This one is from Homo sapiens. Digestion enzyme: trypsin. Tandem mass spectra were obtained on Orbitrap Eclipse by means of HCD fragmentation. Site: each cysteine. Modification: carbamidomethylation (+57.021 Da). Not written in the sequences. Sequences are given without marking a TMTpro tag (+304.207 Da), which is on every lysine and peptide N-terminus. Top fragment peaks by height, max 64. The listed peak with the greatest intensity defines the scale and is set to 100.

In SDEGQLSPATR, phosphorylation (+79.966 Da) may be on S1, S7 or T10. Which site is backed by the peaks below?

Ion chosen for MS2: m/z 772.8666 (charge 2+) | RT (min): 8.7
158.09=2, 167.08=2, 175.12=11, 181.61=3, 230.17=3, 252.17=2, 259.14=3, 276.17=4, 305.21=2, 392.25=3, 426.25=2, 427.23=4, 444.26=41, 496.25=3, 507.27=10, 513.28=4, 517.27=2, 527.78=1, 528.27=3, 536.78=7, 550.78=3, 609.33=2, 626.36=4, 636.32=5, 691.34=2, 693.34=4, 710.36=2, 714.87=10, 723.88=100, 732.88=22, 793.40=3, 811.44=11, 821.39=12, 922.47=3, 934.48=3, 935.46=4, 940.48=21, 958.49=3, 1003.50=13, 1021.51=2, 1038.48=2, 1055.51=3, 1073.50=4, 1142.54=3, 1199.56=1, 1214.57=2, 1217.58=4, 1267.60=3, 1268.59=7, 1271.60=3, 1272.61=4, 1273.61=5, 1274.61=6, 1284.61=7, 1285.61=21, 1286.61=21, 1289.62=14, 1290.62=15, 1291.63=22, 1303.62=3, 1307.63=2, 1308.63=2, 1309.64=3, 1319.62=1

Placement on S7 fits y2 at 276.17 and y4 at 444.26; placement on T10 does not. S7 accounts for b2 at 507.27, b3 at 636.32 and b5 at 821.39, which S1 cannot do. Site: S7. Peptide: SDEGQLS[+79.9663]PATR.

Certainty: near certain
Peak labels: y1-17 (158.09), y1 (175.12), y2-17 (259.14), y2 (276.17), intact tag (305.21), b1 (392.25), y4-18 (426.25), y4-17 (427.23), y4 (444.26), b2 (507.27), y5-98 (513.28), y6-98 (626.36), b3 (636.32), b4 (693.34), precursor-98^2 (723.88), a5 (793.40), y8-98 (811.44), b5 (821.39), b6 (934.48), y9-98 (940.48), b7-98 (1003.50), y10-98 (1055.51)